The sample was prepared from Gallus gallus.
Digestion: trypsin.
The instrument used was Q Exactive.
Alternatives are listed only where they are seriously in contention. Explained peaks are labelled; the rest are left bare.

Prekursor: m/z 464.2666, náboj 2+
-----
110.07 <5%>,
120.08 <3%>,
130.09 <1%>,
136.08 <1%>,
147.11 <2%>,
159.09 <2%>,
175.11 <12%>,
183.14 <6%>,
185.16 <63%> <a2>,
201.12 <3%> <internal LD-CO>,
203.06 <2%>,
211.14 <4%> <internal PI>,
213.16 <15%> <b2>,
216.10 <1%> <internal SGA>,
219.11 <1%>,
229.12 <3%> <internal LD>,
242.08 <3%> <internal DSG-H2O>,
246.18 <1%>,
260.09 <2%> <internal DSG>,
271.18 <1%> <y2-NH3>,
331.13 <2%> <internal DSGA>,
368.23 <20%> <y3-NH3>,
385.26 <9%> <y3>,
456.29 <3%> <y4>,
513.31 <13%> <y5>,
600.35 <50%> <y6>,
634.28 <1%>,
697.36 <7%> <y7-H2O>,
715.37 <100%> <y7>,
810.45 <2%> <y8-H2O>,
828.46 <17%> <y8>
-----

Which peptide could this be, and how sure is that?
VLDSGAPIR (firm, 99%)

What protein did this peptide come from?
ATP synthase F(1) complex catalytic subunit beta, mitochondrial (ATP5F1B, Q5ZLC5), residues 130 to 138; the same sequence is also encoded elsewhere (other genes: 1).

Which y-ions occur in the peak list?
y3, y4, y5, y6, y7 and y8.

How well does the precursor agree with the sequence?
The error is +0.1 ppm, given a calculated m/z of 464.2665.

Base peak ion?
m/z 715.37: y7, the last 7 residues (DSGAPIR), charge 1+.